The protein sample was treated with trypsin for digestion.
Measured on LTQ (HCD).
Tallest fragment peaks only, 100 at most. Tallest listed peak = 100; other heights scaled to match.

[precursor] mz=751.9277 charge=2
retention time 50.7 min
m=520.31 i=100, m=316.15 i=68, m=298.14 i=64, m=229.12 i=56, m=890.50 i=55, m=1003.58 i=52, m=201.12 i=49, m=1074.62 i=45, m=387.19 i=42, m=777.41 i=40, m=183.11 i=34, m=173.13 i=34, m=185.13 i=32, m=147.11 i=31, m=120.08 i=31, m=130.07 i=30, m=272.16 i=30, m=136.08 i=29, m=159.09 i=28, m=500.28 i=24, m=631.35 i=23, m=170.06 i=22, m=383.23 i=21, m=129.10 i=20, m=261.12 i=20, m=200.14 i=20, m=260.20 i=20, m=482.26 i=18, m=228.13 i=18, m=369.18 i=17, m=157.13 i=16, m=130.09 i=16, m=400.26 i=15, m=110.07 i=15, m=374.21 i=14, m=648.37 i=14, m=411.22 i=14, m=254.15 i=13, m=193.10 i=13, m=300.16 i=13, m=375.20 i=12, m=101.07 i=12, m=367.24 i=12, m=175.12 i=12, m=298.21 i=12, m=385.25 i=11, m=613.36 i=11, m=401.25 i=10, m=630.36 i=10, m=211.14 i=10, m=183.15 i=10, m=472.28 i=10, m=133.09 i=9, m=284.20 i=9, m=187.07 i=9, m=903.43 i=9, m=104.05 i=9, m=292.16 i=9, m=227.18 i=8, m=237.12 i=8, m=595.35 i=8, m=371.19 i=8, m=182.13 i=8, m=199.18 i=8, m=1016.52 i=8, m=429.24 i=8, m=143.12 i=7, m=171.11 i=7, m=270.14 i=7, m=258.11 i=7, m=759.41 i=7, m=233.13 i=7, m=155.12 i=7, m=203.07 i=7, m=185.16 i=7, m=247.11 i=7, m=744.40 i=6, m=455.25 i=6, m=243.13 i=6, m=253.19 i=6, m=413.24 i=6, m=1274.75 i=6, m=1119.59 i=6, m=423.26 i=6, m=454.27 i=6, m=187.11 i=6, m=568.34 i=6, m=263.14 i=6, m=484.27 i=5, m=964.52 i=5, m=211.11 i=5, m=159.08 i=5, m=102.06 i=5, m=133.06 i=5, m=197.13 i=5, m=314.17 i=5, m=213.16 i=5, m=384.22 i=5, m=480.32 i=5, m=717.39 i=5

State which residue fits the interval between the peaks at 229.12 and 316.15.
Taking the difference yields 87.03, in agreement with serine (S), residue mass 87.03.

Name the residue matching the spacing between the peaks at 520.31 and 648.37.
Delta = 128.06; match: glutamine (Q) (residue mass 128.06).

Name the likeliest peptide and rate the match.
1. LDSLALLEQPYIK [0.99]

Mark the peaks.
Imm-Q 101.07; Imm-E 102.06; y1-H2O+ 129.10; y1-NH3+ 130.09; Imm-Y 136.08; y1+ 147.11; LA-CO internal 157.13; LA internal 185.13; LL-CO internal 199.18; a2+ 201.12; DS internal 203.07; b2-H2O+ 211.11; LL internal 227.18; b2+ 229.12; PY-CO internal 233.13; LE internal 243.13; SLA-H2O internal 254.15; EQ internal 258.11; y2+ 260.20; PY internal 261.12; SLA internal 272.16; b3-H2O+ 298.14; LAL internal 298.21; b3+ 316.15; LEQ internal 371.19; PYI internal 374.21; SLAL internal 385.25; DSLA internal 387.19; b4-H2O+ 411.22; y3+ 423.26; b4+ 429.24; b5-H2O+ 482.26; LLEQ internal 484.27; b5+ 500.28; y4+ 520.31; b6-H2O+ 595.35; b6+ 613.36; y5-NH3+ 631.35; y5+ 648.37; y6-H2O+ 759.41; y6+ 777.41; y7+ 890.50; y8+ 1003.58; y9+ 1074.62

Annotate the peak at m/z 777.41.
The m/z 777.41 peak is y6+, meaning the last 6 residues (EQPYIK), charge 1+.

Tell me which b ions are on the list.
b2, b3, b4, b5 and b6.

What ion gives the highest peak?
Peak at m/z 520.31, assigned y4+: the last 4 residues (PYIK), charge 1+.